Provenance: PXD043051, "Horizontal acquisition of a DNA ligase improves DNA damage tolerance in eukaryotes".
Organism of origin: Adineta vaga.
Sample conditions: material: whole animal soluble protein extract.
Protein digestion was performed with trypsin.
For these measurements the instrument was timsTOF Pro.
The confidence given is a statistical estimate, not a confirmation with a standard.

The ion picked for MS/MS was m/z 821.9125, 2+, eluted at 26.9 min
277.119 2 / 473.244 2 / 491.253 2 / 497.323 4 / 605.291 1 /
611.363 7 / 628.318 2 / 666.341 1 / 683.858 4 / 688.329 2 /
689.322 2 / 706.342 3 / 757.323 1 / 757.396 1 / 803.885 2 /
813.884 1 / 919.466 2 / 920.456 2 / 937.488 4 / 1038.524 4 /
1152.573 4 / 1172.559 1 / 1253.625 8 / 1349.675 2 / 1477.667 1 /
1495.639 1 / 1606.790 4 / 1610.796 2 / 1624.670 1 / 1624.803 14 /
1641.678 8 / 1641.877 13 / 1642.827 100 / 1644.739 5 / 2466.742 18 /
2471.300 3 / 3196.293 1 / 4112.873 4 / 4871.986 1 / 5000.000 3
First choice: EFLTNTNPDNPRPK
Confidence in the match: 99%
Mods: none
Theoretical neutral mass: 1641.8111 Da
Error: -0.4 ppm
Bond coverage: 8 of 13
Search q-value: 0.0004
Marked peaks: 1642.827 is p; 1253.625 is y11; 611.363 is y5; 497.323 is y4; 1152.573 is y10; 937.488 is y8; 1038.524 is y9; 683.858 is y12(2+); 706.342 is b6; 688.329 is b6-H2O; 473.244 is b4-H2O; 689.322 is b6-NH3; 277.119 is b2; 1349.675 is y12-NH3; 491.253 is b4; 920.456 is y8-NH3; 919.466 is y8-H2O; 605.291 is b5; 757.396 is y13(2+)